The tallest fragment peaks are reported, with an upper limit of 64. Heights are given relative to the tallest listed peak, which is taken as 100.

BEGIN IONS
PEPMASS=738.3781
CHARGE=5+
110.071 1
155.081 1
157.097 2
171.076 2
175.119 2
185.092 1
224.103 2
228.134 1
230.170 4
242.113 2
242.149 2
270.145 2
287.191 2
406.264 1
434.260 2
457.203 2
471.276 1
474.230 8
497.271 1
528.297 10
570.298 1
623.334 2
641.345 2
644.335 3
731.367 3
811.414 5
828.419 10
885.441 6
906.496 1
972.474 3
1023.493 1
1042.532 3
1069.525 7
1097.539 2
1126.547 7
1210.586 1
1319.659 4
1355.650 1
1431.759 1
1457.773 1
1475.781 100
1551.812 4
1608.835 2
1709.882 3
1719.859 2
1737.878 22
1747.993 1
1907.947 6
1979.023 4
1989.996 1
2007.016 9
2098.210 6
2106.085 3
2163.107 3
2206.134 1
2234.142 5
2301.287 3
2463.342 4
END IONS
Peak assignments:
m/z 1737.878: b(14)
m/z 828.419: y(8)
m/z 528.297: b(4)
m/z 2007.016: b(17)
m/z 474.230: y(4)
m/z 1126.547: y(12)
m/z 1069.525: y(11)
m/z 1907.947: b(16)
m/z 885.441: y(9)
m/z 2234.142: b(20)
m/z 811.414: b(7)
m/z 1979.023: a(17)
m/z 230.170: whole tag
m/z 1551.812: b(12)
m/z 731.367: y(7)
m/z 1709.882: a(14)
m/z 972.474: y(10)
m/z 644.335: y(6)
m/z 2163.107: b(19)
m/z 2106.085: b(18)
m/z 175.119: y(1)
m/z 623.334: b(5)-H2O
m/z 157.097: GV internal
m/z 270.145: P[Oxidation]GV internal
m/z 287.191: b(1)
m/z 457.203: y(4)-NH3
m/z 171.076: GP[Oxidation] internal
m/z 1608.835: b(13)
m/z 224.103: PSG-H2O internal
m/z 641.345: b(5)
m/z 1719.859: b(14)-H2O
m/z 242.113: PSG internal
m/z 155.081: GP internal
m/z 471.276: b(3)
m/z 1989.996: b(17)-NH3
m/z 1023.493: b(9)
m/z 1355.650: y(15)
m/z 185.092: PS internal
m/z 228.134: VGA internal
m/z 497.271: P[Oxidation]GVVGA internal
m/z 2206.134: a(20)
Putative peptide: [TMT6plex]-GPSGP[Oxidation]P[Oxidation]GPDGNK[TMT6plex]GEP[Oxidation]GVVGAVGTAGPSGPSGLP[Oxidation]GER
Posterior probability: 75%
Close rivals: none of these 25%
Precursor neutral mass: 3686.854 Da

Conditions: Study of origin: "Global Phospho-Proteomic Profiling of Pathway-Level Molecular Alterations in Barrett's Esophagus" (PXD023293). Origin (species): Homo sapiens. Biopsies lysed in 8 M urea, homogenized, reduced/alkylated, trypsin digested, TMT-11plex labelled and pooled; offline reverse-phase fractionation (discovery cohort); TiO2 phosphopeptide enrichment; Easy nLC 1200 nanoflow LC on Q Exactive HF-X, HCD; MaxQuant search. Proteins were digested with trypsin. Measurements were performed with Q Exactive HF-X as the instrument. Charge deconvolution was applied to those fragments whose charge was readable.